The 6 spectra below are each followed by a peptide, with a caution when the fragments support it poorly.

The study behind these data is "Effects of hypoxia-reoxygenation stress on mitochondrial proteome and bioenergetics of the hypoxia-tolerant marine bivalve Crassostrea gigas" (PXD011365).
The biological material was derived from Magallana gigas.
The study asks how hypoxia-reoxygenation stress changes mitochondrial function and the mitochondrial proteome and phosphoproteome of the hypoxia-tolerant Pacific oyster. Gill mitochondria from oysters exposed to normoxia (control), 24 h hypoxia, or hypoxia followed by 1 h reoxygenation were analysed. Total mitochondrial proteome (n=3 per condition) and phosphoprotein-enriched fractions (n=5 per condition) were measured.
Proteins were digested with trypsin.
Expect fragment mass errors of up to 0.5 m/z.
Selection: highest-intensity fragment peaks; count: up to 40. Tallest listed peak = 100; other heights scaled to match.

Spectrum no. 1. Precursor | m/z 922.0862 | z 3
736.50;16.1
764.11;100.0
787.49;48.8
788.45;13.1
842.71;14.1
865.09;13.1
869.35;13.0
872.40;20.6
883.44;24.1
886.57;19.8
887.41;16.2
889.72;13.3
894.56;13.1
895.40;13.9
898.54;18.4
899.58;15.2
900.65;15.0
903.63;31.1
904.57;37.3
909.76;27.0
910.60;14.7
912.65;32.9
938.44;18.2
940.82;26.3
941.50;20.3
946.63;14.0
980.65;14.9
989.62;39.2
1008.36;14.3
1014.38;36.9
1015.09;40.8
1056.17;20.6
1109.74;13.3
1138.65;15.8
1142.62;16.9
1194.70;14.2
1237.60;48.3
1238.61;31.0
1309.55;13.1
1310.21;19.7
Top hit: YEAC[Carbamidomethyl]LVFGPTVPDGYGVC[Carbamidomethyl]YNPQEK at M+1
Reliability: 65%
Alternatives: another sequence or form (35%)
Assigned peaks:
736.50,b6
764.11,y13(2+)
883.44,b7
904.57,b17-18(2+)
912.65,y16(2+)
938.44,y7
1014.38,y18(2+)
1138.65,b10
1237.60,b11
1238.61,b11 iso1

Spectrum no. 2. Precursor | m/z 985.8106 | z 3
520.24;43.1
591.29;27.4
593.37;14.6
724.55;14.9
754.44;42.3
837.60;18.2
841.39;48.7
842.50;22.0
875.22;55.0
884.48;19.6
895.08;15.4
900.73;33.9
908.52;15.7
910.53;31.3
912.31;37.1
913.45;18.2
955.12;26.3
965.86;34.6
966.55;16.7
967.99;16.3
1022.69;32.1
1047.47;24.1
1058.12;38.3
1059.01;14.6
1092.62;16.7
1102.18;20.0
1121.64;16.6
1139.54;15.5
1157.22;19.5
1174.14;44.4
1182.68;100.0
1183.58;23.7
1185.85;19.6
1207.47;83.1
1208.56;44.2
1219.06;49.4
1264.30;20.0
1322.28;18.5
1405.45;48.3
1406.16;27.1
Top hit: EGILNDEIYC[Carbamidomethyl]PPETSVLLASYAC[Propionamide]QAK
Reliability: 35%
Alternatives: another sequence or form (65%)
Assigned peaks:
520.24,y4
591.29,y5
754.44,y6
841.39,y7
842.50,y7 iso1
875.22,y16(2+)
884.48,b8
912.31,y8
913.45,y8 iso1
955.12,y17(2+)
965.86,b17(2+)
1022.69,b18(2+)
1047.47,b9
1058.12,b19(2+)
1092.62,b20-18(2+)
1121.64,y10-17
1174.14,b21-18(2+)
1207.47,b10
1208.56,b10 iso1
1219.06,b22(2+)
1405.45,b25(2+)

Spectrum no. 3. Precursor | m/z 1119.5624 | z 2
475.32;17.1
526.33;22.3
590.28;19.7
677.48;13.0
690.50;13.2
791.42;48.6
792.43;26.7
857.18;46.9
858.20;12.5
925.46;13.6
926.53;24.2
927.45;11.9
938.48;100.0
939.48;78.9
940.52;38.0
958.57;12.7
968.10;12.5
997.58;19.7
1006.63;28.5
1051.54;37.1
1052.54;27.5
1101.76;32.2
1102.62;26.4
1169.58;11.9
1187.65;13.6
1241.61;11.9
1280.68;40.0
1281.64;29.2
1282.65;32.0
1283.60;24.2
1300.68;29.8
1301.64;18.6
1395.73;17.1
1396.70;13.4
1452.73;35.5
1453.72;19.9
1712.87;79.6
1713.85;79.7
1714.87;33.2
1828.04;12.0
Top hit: LINANPYGN[Deamidated]GTAIFTTNGATAR
Reliability: 90%
Alternatives: none close
PTMs: deamidation on N9 | Explained intensity: 69% | Backbone bonds with an ion: 10 of 21 | Order not shown by the fragments: N3-N5, P6-Y7, G10-A12, T16-N17, G18-R22
Assigned peaks:
475.32,y5
526.33,b5
690.50,y7
791.42,y8
792.43,y8 iso1
857.18,y17(2+)
938.48,y9
958.57,b9
997.58,b10-18 or y20-18(2+)
1006.63,y20(2+)
1051.54,y10
1052.54,y10 iso1
1169.58,b12-18
1187.65,b12
1280.68,y13
1281.64,y13 iso1
1282.65,b13-18
1300.68,b13
1301.64,b13 iso1
1395.73,y14
1396.70,y14 iso1
1452.73,y15
1453.72,y15 iso1
1712.87,y17
1713.85,y17 iso1

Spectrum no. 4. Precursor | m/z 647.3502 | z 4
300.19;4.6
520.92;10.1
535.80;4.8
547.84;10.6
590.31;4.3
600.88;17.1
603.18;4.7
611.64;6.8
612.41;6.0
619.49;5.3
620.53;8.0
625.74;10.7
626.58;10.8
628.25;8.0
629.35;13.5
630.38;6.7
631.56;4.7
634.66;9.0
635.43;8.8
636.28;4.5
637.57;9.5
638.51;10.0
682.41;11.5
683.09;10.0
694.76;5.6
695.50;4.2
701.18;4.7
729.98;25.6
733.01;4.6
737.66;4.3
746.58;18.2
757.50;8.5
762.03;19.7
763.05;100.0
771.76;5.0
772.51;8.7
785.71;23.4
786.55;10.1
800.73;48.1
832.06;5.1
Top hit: DAIVSHFPNLQIIHPPDSASTVVK at M+1
Reliability: 75%
Alternatives: another sequence or form (25%)
Assigned peaks:
300.19,b3
535.80,y15(3+)
547.84,b10(2+)
625.74,y12(2+)
682.41,y13(2+)
729.98,y20(3+)
746.58,y14(2+)
763.05,y21(3+)
800.73,y22(3+)

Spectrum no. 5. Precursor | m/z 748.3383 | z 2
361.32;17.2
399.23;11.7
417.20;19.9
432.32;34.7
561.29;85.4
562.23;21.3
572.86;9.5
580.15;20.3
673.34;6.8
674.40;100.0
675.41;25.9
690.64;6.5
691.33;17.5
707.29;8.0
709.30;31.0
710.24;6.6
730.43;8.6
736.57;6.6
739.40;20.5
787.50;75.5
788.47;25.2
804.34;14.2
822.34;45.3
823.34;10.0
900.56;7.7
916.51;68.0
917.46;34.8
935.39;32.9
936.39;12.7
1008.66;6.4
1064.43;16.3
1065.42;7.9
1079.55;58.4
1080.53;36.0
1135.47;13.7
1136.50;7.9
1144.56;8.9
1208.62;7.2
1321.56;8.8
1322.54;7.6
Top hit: DN[Deamidated]GEYEIIEAWR
Reliability: 95%
Alternatives: none close
PTMs: deamidation on N2 | Explained intensity: 89% | Backbone bonds with an ion: 9 of 11 | Order not shown by the fragments: D1-G3
Assigned peaks:
361.32,y2
399.23,b4-18
417.20,b4
432.32,y3
561.29,y4
580.15,b5
674.40,y5
675.41,y5 iso1
709.30,b6
710.24,b6 iso1
739.40,parent-18(2+)
787.50,y6
788.47,y6 iso1
804.34,b7-18
822.34,b7
823.34,b7 iso1
916.51,y7
917.46,y7 iso1
935.39,b8
936.39,b8 iso1
1064.43,b9
1065.42,b9 iso1
1079.55,y8
1080.53,y8 iso1
1135.47,b10
1136.50,b10 iso1
1208.62,y9
1321.56,b11
1322.54,b11 iso1

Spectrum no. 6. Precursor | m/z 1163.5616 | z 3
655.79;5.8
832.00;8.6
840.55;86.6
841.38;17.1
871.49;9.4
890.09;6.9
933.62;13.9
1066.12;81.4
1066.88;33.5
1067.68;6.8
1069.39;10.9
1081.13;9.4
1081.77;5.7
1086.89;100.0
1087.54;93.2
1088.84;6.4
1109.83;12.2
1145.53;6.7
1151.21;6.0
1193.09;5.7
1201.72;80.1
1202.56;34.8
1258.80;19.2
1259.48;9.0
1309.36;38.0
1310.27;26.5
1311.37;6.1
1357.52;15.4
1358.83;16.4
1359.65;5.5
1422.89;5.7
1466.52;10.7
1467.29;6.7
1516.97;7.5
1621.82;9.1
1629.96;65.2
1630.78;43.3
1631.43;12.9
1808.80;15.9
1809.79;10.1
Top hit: TQPETSQVTNPSSPPASVPNTSPSATSQSPVHNR at M+1
Reliability: 90%
Alternatives: none close
PTMs: none | Explained intensity: 64% | Backbone bonds with an ion: 13 of 33 | Order not shown by the fragments: T1-Q2, P3-E4, P11-S12, P14-A16, P19-R34
Assigned peaks:
840.55,y16(2+)
871.49,b8
890.09,y17(2+)
933.62,y18(2+)
1066.12,y21(2+)
1069.39,b10-17
1081.13,y32-18(3+)
1086.89,y32(3+)
1109.83,y22(2+)
1201.72,y24(2+)
1258.80,y25(2+)
1309.36,y26(2+)
1357.52,b13
1358.83,y27(2+)
1422.89,y28(2+)
1466.52,y29(2+)
1516.97,y30(2+)
1629.96,y32(2+)
1808.80,b18
1809.79,b18 iso1